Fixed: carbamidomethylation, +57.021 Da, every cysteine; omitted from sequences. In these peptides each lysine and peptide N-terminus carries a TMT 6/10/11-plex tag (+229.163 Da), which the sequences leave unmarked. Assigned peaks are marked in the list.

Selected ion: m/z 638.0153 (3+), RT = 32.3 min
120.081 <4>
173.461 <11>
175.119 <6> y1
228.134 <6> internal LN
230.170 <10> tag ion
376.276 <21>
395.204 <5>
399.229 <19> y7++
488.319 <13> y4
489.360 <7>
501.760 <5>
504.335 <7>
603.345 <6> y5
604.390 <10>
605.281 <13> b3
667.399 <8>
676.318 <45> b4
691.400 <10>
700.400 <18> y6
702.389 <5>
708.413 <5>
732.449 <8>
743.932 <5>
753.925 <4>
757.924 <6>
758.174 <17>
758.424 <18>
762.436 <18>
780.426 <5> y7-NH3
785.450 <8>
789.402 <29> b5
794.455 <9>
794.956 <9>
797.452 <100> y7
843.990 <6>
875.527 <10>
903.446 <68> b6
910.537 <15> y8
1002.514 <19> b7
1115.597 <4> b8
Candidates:
1. DMEALNVLPPDVLTR (confidence 90%)
PTMs: only the fixed ones; Calculated monoisotopic mass: 1911.0338 Da; Mass error: -5.1 ppm; Intensity explained: 63%; Bond coverage: 10 of 14; Source protein: Cysteine--tRNA ligase, cytoplasmic (CARS1, P49589); Stretches of unproven order: D1-E3, V12-T14

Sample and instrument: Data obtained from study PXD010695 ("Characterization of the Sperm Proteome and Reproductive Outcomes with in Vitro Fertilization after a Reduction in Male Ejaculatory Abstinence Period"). Biological source: Homo sapiens. The sample: material: sperm from semen; clinical group: normal. Digestion: trypsin. Data were collected with HCD fragmentation on Orbitrap Fusion.